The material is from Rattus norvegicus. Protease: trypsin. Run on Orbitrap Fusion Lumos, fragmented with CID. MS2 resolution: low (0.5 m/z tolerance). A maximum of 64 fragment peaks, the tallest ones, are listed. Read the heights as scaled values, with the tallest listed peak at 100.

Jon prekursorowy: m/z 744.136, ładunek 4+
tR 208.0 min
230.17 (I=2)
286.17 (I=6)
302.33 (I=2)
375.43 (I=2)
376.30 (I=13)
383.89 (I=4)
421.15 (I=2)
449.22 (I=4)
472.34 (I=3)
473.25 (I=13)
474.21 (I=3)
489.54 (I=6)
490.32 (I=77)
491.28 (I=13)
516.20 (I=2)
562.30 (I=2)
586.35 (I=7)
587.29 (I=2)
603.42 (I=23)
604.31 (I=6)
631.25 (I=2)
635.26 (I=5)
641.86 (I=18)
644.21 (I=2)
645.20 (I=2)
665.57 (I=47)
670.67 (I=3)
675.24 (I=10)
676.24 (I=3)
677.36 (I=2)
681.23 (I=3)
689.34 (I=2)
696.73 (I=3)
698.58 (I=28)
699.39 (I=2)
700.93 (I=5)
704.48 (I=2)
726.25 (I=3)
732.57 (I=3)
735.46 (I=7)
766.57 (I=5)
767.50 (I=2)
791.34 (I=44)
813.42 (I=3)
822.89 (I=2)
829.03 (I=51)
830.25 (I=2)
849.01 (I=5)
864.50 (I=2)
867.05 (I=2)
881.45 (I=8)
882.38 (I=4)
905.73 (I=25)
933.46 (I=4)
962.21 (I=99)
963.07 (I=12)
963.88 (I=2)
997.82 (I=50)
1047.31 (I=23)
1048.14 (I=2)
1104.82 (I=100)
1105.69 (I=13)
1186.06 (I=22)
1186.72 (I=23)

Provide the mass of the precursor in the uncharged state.
2972.515 Da = 4 × (m/z − 1.00728).

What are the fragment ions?
376.30  y1+
490.32  y2+
603.42  y3+
766.57  y4+
383.89  y4++
881.45  y5+
933.46  b6+
813.42  b12++
905.73  b14++
962.21  b15++
997.82  b16++
1047.31  b17++
1104.82  b18++
1186.06  b19++
473.25  y2-NH3+
586.35  y3-NH3+
864.50  y5-NH3+
474.21  y2-NH3+ isotope
491.28  y2+ isotope
587.29  y3-NH3+ isotope
604.31  y3+ isotope
767.50  y4+ isotope
882.38  y5+ isotope

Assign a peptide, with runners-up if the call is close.
(+229.16)-ELAC(+57.02)DDPETEHVALIAVDYLNK(+229.16) 99%

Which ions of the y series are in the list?
y1, y2, y3, y4 and y5.

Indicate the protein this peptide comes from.
Alpha-2-HS-glycoprotein (Ahsg, P24090), residues 29 to 50.

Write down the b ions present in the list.
b6, b12, b14, b15, b16, b17, b18 and b19.